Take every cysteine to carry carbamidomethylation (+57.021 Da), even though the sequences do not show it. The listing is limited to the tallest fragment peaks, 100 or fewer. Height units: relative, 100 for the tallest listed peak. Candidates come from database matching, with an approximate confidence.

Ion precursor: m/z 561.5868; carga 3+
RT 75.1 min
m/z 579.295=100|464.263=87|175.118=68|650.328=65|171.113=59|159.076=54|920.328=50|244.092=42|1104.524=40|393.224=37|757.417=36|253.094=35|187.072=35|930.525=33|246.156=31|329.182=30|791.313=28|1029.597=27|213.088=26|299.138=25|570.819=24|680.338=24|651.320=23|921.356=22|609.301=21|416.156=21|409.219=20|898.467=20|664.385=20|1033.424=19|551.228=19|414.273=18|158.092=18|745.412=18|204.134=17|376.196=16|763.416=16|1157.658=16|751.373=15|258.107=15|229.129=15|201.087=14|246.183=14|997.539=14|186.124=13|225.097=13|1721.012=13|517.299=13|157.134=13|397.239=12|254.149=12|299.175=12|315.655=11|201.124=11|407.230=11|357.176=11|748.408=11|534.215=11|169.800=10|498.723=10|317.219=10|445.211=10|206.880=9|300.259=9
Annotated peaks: 175.118 (y1), 246.156 (y2), 393.224 (y3), 464.263 (y4), 579.295 (y5), 650.328 (y6), 763.416 (y7), 1104.524 (y10), 791.313 (b6), 920.328 (b7), 1033.424 (b8), 158.092 (y1-NH3), 229.129 (y2-NH3), 376.196 (y3-NH3), 745.412 (y7-H2O), 299.138 (a2), 159.076 (int. AD-CO), 187.072 (int. AD), 213.088 (int. PD), 225.097 (int. DH-CO), 253.094 (int. DH), 258.107 (int. ADA), 416.156 (int. YDH)
First choice: YYDHPDELADAFAR (high, 99%)
Mods: none | Molecular formula: C76H103N19O25 | Calculated monoisotopic mass: 1681.7372 Da | Intensity explained: 53% | Bond coverage: 9 of 13 | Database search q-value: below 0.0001

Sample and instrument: Species sampled: Cupriavidus metallidurans CH34. The protease used was trypsin. Acquisition details: instrument Orbitrap Exploris 480, fragmentation HCD.